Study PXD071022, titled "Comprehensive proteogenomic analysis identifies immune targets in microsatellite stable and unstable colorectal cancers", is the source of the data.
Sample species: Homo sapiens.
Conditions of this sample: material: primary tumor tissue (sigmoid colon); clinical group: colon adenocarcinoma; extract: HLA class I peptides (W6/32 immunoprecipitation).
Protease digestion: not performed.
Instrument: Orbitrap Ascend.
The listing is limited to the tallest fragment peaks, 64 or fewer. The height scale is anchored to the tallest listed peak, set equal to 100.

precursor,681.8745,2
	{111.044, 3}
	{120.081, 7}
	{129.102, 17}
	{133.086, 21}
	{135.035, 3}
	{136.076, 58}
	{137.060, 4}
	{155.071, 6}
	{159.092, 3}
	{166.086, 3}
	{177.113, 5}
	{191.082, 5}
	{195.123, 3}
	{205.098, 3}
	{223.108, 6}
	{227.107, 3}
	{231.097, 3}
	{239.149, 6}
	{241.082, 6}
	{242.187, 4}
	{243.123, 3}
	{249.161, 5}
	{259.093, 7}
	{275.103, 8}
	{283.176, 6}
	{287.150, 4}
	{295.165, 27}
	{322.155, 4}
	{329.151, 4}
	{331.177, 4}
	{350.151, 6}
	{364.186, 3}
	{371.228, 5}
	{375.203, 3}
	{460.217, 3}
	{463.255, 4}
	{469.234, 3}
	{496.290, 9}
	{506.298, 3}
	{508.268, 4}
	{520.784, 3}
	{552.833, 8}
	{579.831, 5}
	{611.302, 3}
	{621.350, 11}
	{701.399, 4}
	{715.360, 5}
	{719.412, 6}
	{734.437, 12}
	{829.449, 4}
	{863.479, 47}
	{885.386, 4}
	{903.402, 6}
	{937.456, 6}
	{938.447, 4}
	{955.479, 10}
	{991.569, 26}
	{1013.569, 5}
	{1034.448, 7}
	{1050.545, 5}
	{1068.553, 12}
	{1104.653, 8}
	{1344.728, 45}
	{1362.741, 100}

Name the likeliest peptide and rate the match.
EEIKEILRFW - 0.99

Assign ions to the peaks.
imm F (120.081) | imm W (159.092) | y1 (205.098) | a2 (231.097) | b2-H2O (241.082) | b2 (259.093) | internal-EIK (371.228) | y7 2+ (496.290) | b8 2+ (506.298) | y3 (508.268) | y8 2+ (552.833) | b9 2+ (579.831) | b5-H2O (611.302) | y4 (621.350) | y5 (734.437) | y6 (863.479) | y7 (991.569) | y8 (1104.653) | prec (1362.741)